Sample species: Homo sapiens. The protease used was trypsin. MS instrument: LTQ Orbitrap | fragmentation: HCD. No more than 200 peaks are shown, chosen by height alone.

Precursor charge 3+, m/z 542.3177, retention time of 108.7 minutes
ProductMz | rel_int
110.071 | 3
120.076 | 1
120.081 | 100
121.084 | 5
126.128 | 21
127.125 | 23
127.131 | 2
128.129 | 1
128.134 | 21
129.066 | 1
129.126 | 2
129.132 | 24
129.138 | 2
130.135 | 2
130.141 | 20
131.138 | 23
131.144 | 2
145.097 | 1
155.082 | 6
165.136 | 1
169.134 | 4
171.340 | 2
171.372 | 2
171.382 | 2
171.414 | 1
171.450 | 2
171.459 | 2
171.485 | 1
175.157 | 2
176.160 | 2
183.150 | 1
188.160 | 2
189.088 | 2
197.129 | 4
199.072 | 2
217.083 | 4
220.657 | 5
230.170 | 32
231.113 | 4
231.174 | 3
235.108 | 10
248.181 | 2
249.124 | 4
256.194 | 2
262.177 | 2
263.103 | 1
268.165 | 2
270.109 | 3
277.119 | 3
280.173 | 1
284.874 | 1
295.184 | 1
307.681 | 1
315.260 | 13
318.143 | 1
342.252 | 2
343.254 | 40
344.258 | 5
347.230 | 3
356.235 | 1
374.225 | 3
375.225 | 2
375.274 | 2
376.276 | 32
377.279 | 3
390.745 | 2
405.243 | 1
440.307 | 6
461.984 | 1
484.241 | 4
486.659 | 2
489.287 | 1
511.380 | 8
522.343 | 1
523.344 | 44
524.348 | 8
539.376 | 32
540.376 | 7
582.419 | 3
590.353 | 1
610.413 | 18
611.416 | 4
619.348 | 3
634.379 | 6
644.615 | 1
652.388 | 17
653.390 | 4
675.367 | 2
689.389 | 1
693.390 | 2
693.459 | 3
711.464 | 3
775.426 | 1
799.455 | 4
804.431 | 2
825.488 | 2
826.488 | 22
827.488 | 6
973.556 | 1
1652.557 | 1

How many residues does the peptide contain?
The peptide is 10 residues long.

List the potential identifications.
#1 [+229.1629]-LPVATDFEFK[+229.1629], probability 99%

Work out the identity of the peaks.
120.081 (imm(F)); 523.344 (y2); 343.254 (b1); 376.276 (y1); 230.170 (intact tag); 539.376 (b3); 129.132 (reporter); 131.138 (reporter); 127.125 (reporter); 826.488 (b6); 128.134 (reporter); 126.128 (reporter); 130.141 (reporter); 610.413 (b4); 652.388 (y3); 315.260 (a1); 235.108 (int DF-CO); 524.348 (y2 13C); 511.380 (a3); 540.376 (b3 13C); 827.488 (b6 13C); 634.379 (y3-H2O); 440.307 (b2); 121.084 (imm(F) 13C); 344.258 (b1 13C); 217.083 (int TD); 799.455 (y4); 197.129 (int PV); 249.124 (int FE-CO); 611.416 (b4 13C); 653.390 (y3 13C); 484.241 (int PVATD); 169.134 (int PV-CO); 277.119 (int FE); 582.419 (a4); 231.174 (intact tag 13C); 377.279 (y1 13C); 711.464 (b5); 130.135 (reporter); 127.131 (reporter); 262.177 (y2++); 129.138 (reporter); 129.126 (reporter); 189.088 (int TD-CO); 199.072 (int TD-H2O); 131.144 (reporter); 268.165 (int PVA); 128.129 (reporter); 263.103 (int DF); 973.556 (b7)

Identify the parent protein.
Constitutive coactivator of peroxisome proliferator-activated receptor gamma (FAM120B, Q96EK7), residues 532 to 541.